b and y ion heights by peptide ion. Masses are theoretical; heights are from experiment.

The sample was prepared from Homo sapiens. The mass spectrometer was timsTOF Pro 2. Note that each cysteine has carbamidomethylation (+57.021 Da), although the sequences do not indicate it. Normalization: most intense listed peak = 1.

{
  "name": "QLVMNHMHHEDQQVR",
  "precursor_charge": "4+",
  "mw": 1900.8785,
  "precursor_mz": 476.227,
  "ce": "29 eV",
  "m_z": [242.150, 341.218, 402.246, 456.220, 524.750, 530.305, 590.270, 629.284, 645.331, 658.799, 686.798, 715.821, 750.827, 774.374, 781.341, 830.875, 864.391, 911.433, 1048.492, 1179.532],
  "int": [0.23, 0.19, 0.23, 0.46, 0.44, 0.81, 0.73, 0.52, 0.53, 0.34, 0.21, 0.37, 0.27, 1.00, 0.41, 0.24, 0.12, 0.54, 0.25, 0.23],
  "assignment": ["b2", "b3", "y3", "y7^2", "y8^2", "y4", "y9^2", "b10^2", "y5", "y10^2", "b11^2", "y11^2", "b12^2", "y6", "y12^2", "y13^2", "b14^2", "y7", "y8", "y9"]
}

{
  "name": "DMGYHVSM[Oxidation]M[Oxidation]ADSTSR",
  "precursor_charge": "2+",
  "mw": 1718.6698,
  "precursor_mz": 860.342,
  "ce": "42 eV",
  "m_z": [467.159, 604.218, 636.295, 703.287, 930.366, 1017.398, 1270.454],
  "int": [1.00, 0.67, 0.97, 0.78, 0.60, 0.71, 0.53],
  "assignment": ["b4", "b5", "y6", "b6", "y8", "y9", "b11"]
}

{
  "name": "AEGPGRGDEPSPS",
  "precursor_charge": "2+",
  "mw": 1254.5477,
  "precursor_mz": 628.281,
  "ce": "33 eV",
  "m_z": [203.103, 387.187, 412.183, 568.284, 625.305, 631.257, 740.332, 869.375, 901.401, 966.428, 998.454, 1053.460, 1055.475],
  "int": [0.62, 0.33, 0.34, 0.07, 0.27, 0.06, 0.44, 0.36, 0.50, 0.44, 0.46, 1.00, 0.47],
  "assignment": ["y2", "y4", "b5", "b6", "b7", "y6", "b8", "b9", "y9", "b10", "y10", "b11", "y11"]
}

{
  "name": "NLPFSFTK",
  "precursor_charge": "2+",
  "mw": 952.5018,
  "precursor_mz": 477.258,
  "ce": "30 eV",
  "m_z": [248.160, 325.187, 395.229, 482.261, 629.329, 726.382, 839.466],
  "int": [0.89, 1.00, 0.79, 0.72, 0.56, 0.52, 0.64],
  "assignment": ["y2", "b3", "y3", "y4", "y5", "y6", "y7"]
}

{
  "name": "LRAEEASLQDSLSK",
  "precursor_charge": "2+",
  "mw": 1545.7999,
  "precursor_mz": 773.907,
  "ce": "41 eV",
  "m_z": [347.229, 434.261, 470.272, 549.288, 599.315, 670.352, 757.384, 790.430, 870.468, 877.463, 948.500, 998.527, 1113.553, 1200.585, 1277.622, 1313.670, 1400.702],
  "int": [0.82, 0.88, 0.62, 0.99, 0.59, 0.52, 0.60, 0.37, 1.00, 0.09, 0.72, 0.64, 0.23, 0.34, 0.28, 0.52, 0.40],
  "assignment": ["y3", "y4", "b4", "y5", "b5", "b6", "b7", "y7", "b8", "y8", "y9", "b9", "b10", "b11", "y12", "b12", "b13"]
}

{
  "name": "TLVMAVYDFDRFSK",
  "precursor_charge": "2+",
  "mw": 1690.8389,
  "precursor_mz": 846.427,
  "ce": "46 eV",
  "m_z": [215.139, 314.207, 516.285, 537.314, 615.353, 652.341, 799.410, 914.437, 1077.500, 1176.568, 1247.605, 1378.646, 1458.709, 1477.714, 1590.798],
  "int": [0.76, 0.37, 0.66, 0.66, 0.34, 0.40, 0.21, 0.34, 0.38, 0.35, 0.51, 1.00, 0.33, 0.08, 0.08],
  "assignment": ["b2", "b3", "b5", "y4", "b6", "y5", "y6", "y7", "y8", "y9", "y10", "y11", "b12", "y12", "y13"]
}

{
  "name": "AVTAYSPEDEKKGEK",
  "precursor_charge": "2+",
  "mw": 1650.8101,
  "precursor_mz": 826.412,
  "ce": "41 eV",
  "m_z": [506.261, 589.367, 593.293, 690.346, 1059.532, 1309.627, 1380.664],
  "int": [0.76, 0.86, 0.88, 0.14, 0.74, 0.86, 1.00],
  "assignment": ["b5", "y5", "b6", "b7", "y9", "y11", "y12"]
}

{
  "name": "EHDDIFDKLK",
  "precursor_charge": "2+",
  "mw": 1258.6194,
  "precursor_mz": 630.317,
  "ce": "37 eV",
  "m_z": [382.136, 388.292, 497.163, 610.247, 650.387, 757.315, 763.471, 872.342, 878.498, 993.525, 1000.437, 1113.521],
  "int": [0.55, 1.00, 0.62, 0.32, 0.86, 0.38, 0.51, 0.42, 0.52, 0.63, 0.64, 0.57],
  "assignment": ["b3", "y3", "b4", "b5", "y5", "b6", "y6", "b7", "y7", "y8", "b8", "b9"]
}

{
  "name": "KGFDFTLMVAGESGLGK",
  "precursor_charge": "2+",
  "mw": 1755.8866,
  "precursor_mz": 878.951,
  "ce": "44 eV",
  "m_z": [647.336, 696.335, 718.373, 817.441, 948.482, 1061.566, 1162.614],
  "int": [1.00, 0.49, 0.16, 0.68, 0.66, 0.68, 0.92],
  "assignment": ["y7", "b6", "y8", "y9", "y10", "y11", "y12"]
}

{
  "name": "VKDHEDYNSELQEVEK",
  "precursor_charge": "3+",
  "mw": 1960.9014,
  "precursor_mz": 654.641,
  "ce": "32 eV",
  "m_z": [362.667, 375.224, 501.220, 504.266, 544.736, 609.257, 632.325, 724.326, 729.828, 745.409, 874.452, 887.389, 961.484, 1001.432, 1075.527, 1217.507],
  "int": [0.34, 0.86, 1.00, 0.40, 0.44, 0.65, 0.32, 0.40, 0.52, 0.52, 0.31, 0.23, 0.36, 0.40, 0.24, 0.30],
  "assignment": ["b6^2", "y3", "b8^2", "y4", "b9^2", "b10^2", "y5", "b6", "b12^2", "y6", "y7", "b7", "y8", "b8", "y9", "b10"]
}

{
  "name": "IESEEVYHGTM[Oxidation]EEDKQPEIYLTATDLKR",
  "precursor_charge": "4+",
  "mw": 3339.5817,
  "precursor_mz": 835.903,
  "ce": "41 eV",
  "m_z": [243.134, 459.209, 459.274, 531.325, 540.806, 573.259, 632.373, 703.410, 710.396, 804.457, 897.380, 917.541, 987.442, 1080.605, 1145.511, 1177.581, 1212.531, 1419.784],
  "int": [0.41, 0.32, 0.62, 0.38, 0.62, 0.63, 0.66, 0.54, 0.63, 0.66, 0.22, 0.49, 0.31, 0.23, 0.32, 0.26, 1.00, 0.12],
  "assignment": ["b2", "b4", "y8^2", "y4", "y9^2", "b10^2", "y5", "y6", "y12^2", "y7", "b15^2", "y8", "b8", "y9", "b10", "y20^2", "b20^2", "y12"]
}

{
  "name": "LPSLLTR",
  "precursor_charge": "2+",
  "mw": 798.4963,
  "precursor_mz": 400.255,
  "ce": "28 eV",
  "m_z": [276.167, 298.176, 389.251, 411.260, 502.335, 589.367, 625.392, 686.420],
  "int": [0.15, 0.19, 0.36, 0.11, 0.15, 1.00, 0.11, 0.33],
  "assignment": ["y2", "b3", "y3", "b4", "y4", "y5", "b6", "y6"]
}

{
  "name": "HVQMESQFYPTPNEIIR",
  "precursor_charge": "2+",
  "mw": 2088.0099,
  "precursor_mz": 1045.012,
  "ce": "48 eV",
  "m_z": [365.193, 401.287, 496.234, 625.276, 712.308, 741.425, 840.367, 842.473, 939.526, 987.435, 1102.589, 1150.499, 1348.599, 1377.716, 1593.791],
  "int": [0.82, 0.75, 0.69, 1.00, 0.42, 0.42, 0.50, 0.39, 0.43, 0.59, 0.47, 0.28, 0.40, 0.35, 0.37],
  "assignment": ["b3", "y3", "b4", "b5", "b6", "y6", "b7", "y7", "y8", "b8", "y9", "b9", "b11", "y11", "y13"]
}

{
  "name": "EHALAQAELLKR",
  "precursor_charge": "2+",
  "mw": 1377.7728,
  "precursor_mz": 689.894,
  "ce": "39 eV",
  "m_z": [267.109, 338.146, 451.230, 522.267, 529.382, 650.326, 658.425, 721.363, 729.462, 850.405, 857.520, 928.557, 1041.641, 1112.679],
  "int": [0.81, 0.57, 0.58, 0.62, 0.60, 0.68, 0.79, 0.46, 0.53, 0.20, 0.58, 0.74, 1.00, 0.84],
  "assignment": ["b2", "b3", "b4", "b5", "y4", "b6", "y5", "b7", "y6", "b8", "y7", "y8", "y9", "y10"]
}